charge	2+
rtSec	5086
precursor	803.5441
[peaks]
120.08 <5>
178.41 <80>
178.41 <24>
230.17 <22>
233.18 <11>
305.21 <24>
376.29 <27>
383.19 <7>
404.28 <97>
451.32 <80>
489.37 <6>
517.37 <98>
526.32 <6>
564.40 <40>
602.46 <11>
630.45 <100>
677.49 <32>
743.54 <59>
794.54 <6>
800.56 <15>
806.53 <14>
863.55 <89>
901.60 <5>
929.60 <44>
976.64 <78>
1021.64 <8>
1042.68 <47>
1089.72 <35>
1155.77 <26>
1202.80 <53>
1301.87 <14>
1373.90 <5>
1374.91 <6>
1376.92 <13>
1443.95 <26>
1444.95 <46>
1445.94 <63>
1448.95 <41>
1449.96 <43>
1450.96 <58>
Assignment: (tmtpro)-VLIIGELLK(tmtpro)
Match confidence: 0.99
Other possibilities: -
Mods: a TMTpro tag on the N-terminus and a TMTpro tag on K9
Bonds covered: 8 of 8
Measured neutral mass: 1605.074 Da
Peptide ends: one end was not made by the enzyme
Residues the ladder does not order: none
Fragment annotation:
630.45 b3
517.37 b2
404.28 b1
863.55 y5
451.32 y1
976.64 y6
743.54 b4
1202.80 y8
1042.68 b7
929.60 b6
564.40 y2
1089.72 y7
677.49 y3
376.29 a1
1155.77 b8
305.21 cleaved tag
800.56 b5
806.53 y4
602.46 a3
489.37 a2
794.54 precursor-H2O 2+
901.60 a6

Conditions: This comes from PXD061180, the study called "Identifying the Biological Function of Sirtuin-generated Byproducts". Sampled organism(s): Homo sapiens. The sample: strain: HCT116; material: cell lysate; extract: soluble fraction after 48-58 °C heat gradient; multiplexed treatments: water control, O-acetyl-ADP-ribose, ADP-ribose, nicotinamide, NAD, AMP (1 mM each). The protein sample was treated with trypsin for digestion. Acquisition: HCD on Orbitrap Fusion Lumos.